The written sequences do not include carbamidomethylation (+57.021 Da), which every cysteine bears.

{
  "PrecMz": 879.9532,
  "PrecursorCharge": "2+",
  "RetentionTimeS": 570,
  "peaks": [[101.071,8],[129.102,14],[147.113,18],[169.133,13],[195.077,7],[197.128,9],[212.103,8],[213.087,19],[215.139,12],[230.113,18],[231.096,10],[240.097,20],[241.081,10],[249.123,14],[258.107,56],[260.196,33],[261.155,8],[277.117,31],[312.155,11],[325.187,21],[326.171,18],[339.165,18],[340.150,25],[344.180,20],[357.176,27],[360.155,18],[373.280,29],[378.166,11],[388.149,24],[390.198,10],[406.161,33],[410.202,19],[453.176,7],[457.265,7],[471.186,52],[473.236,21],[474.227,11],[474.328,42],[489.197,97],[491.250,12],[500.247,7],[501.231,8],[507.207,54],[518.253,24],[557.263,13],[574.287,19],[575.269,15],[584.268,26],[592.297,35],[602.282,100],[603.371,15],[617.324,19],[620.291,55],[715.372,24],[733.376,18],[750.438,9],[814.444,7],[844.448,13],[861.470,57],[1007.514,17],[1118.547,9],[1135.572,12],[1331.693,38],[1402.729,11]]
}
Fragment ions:
147.113,y1+
261.155,y2+
518.253,y4+
617.324,y5+
844.448,y7+
1007.514,y8+
1135.572,y9+
1331.693,y11+
1402.729,y12+
258.107,b2+
357.176,b3+
129.102,y1-H2O+
500.247,y4-H2O+
501.231,y4-NH3+
1118.547,y9-NH3+
240.097,b2-H2O+
241.081,b2-NH3+
339.165,b3-H2O+
340.150,b3-NH3+
410.202,b4-H2O+
101.071,a1+
230.113,a2+
325.187,internal-PVQ
715.372,internal-PVQYNI
Candidate sequences: {"QEVAPVQYNIVEQNK": "98%"}
Elemental formula: C77H123N21O26
Theoretical neutral mass: 1757.8948 Da
Error: -1.7 ppm
Share of listed intensity explained: 31%
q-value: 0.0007

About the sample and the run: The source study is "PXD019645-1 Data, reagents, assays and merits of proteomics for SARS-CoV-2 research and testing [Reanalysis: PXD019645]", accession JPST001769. Peptides were produced with trypsin as the protease. Analysis was carried out on Orbitrap Fusion Lumos.